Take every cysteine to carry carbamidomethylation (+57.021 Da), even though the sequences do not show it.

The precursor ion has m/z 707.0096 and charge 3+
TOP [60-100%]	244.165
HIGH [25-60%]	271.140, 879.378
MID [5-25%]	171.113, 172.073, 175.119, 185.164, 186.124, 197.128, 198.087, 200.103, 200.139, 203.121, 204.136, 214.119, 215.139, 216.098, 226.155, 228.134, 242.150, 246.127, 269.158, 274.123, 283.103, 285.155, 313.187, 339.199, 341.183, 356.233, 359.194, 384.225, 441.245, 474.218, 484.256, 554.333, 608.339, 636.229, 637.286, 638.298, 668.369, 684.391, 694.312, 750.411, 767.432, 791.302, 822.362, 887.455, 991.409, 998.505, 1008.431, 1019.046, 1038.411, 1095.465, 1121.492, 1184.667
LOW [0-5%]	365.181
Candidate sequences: {"AAQLGLNVACLEGNAYDDPK": "99%"}
Modifications: only the fixed ones
Elemental formula: C90H143N25O32S
Error: +0.8 ppm
Intensity explained: 71%
Bond coverage: 14 of 19
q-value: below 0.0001
From protein: Dihydrolipoyl dehydrogenase (odhL, Q1LLP9)
Species: Cupriavidus metallidurans
Measured neutral mass: 2118.007 Da
Stretches of unproven order: A1-Q3, A9-C10, N14-A15, P19-K20
Assigned peaks:
* 171.113 = int. LG
* 172.073 = int. GN
* 186.124 = int. NV-CO
* 200.103 = int. AQ
* 200.139 = int. LN-CO
* 214.119 = int. NV
* 226.155 = y2-H2O
* 228.134 = int. LN
* 242.150 = int. QL
* 244.165 = y2
* 246.127 = int. CL-CO
* 271.140 = b3
* 274.123 = int. CL
* 285.155 = int. GLN
* 313.187 = int. AQL
* 341.183 = y3-H2O
* 359.194 = y3
* 384.225 = b4
* 441.245 = b5
* 474.218 = y4
* 554.333 = b6
* 637.286 = y5
* 668.369 = b7
* 750.411 = b8-NH3
* 767.432 = b8
* 822.362 = y7
* 879.378 = y8
* 991.409 = y9-NH3
* 998.505 = b10
* 1008.431 = y9
* 1121.492 = y10

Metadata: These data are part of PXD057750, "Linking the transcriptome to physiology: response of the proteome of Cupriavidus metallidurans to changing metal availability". Source species: Cupriavidus metallidurans CH34. Sample conditions: medium: Tris-buffered mineral salt medium with sodium gluconate. Enzymatic digestion was performed using trypsin. Spectra were acquired by HCD fragmentation; the instrument was Orbitrap Exploris 480.